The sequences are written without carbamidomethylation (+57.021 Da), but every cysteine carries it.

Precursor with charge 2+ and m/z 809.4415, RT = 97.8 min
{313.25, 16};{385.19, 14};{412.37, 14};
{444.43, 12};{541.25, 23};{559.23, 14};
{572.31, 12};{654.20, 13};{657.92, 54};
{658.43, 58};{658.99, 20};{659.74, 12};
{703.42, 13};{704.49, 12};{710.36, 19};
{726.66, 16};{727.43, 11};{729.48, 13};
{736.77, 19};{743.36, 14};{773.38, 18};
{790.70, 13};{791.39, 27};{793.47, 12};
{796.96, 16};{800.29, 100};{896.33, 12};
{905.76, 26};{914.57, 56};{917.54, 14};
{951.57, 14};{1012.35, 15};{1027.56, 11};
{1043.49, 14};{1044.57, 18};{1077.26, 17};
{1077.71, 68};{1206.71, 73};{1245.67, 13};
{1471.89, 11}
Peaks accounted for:
313.25 b3
412.37 b4
444.43 y4
541.25 b5
559.23 y5
710.36 y12++
914.57 y8
1077.71 y9
1206.71 y10
1245.67 b11
1471.89 b13
Assignment: VVNVEYNQLDALIK (confidence 99%)
Mods: none
Chemical formula: C73H120N18O23
Error: -5.5 ppm
Bond coverage: 9 of 13
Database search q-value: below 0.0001
Measured neutral mass: 1616.868 Da
Stretches of unproven order: N7-L9

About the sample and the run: Source organism: Prymnesium parvum. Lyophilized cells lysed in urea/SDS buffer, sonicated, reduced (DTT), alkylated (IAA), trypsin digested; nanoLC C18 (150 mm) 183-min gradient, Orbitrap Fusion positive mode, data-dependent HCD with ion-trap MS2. Recorded for this sample: strain: 12B1; material: lyophilized cell pellet; extract: tryptic peptides (urea/SDS lysate). Proteins were subjected to digestion with trypsin. Fragmentation was carried out by CID, with Orbitrap Fusion as the instrument. Fragment masses are of low resolution, good to about 0.5 m/z.